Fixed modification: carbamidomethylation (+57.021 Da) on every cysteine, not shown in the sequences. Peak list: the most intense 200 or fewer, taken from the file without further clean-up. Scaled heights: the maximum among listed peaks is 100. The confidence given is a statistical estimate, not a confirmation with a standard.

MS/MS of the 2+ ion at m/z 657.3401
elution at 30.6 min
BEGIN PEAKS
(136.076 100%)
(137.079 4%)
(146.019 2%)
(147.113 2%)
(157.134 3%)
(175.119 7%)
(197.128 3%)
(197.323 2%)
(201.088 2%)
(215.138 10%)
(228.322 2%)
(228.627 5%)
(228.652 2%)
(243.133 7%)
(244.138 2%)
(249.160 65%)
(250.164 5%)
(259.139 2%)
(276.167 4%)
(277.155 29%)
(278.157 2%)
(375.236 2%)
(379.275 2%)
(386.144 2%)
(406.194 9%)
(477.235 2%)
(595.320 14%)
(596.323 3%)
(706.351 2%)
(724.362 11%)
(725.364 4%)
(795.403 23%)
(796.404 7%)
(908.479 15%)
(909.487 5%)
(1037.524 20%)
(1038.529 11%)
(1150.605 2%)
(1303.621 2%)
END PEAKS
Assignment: YLELAEGYVTR
How sure: 99%
Elemental formula: C60H92N14O19; Share of listed intensity explained: 93%; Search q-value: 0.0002; Observed mass: 1312.666 Da; Order taken from the database: G7-Y8
Fragment annotation: imm Y 136.076; imm Y 13C 137.079; y1 175.119; int(AE) 201.088; int(LE-CO) 215.138; int(LE) 243.133; int(LE) 13C 244.138; a2 249.160; a2 13C 250.164; y2-NH3 259.139; y2 276.167; b2 277.155; b2 13C 278.157; y3 375.236; b3 406.194; y5 595.320; y5 13C 596.323; y6-H2O 706.351; y6 724.362; y6 13C 725.364; y7 795.403; y7 13C 796.404; y8 908.479; y8 13C 909.487; y9 1037.524; y9 13C 1038.529; y10 1150.605

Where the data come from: The digesting enzyme was trypsin. Note that the data were acquired on Q Exactive HF with HCD fragmentation.